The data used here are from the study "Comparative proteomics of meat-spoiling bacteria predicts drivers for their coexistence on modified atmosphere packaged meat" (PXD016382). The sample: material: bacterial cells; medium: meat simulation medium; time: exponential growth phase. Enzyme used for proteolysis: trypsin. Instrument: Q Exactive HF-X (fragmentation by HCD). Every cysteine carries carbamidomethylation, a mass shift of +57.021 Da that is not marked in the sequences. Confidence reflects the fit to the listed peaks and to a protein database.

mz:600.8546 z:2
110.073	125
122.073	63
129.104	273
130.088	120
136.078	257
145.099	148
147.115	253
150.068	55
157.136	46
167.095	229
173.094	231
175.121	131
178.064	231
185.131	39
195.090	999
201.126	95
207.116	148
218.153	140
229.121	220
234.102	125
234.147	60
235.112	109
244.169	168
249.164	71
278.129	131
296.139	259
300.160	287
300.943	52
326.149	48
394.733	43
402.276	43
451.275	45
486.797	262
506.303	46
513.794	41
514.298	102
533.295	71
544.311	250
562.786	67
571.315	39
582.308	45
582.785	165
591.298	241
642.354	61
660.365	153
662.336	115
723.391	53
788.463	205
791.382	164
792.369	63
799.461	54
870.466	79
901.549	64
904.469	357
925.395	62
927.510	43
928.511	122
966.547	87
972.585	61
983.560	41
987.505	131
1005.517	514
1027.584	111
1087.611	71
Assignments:
m/z 147.115: y1+
m/z 218.153: y2+
m/z 402.276: y4+
m/z 660.365: y6+
m/z 788.463: y7+
m/z 394.733: y7++
m/z 901.549: y8+
m/z 451.275: y8++
m/z 972.585: y9+
m/z 486.797: y9++
m/z 1087.611: y10+
m/z 544.311: y10++
m/z 229.121: b2+
m/z 300.160: b3+
m/z 870.466: b8+
m/z 983.560: b9+
m/z 129.104: y1-H2O+
m/z 130.088: y1-NH3+
m/z 514.298: y5-NH3+
m/z 642.354: y6-H2O+
m/z 201.126: a2+
Peptide matches:
1) IDALKEEALAK - secure
Modified residues: none; Calculated monoisotopic mass: 1199.6762 Da; Matched intensity: 31%; Bonds covered: 9 of 10; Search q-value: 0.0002; Protein: Phenylalanine--tRNA ligase alpha subunit (pheS, A0AAW9K7Y8); Protein positions: 7-17; Species: Carnobacterium maltaromaticum; Neutral mass: 1199.695 Da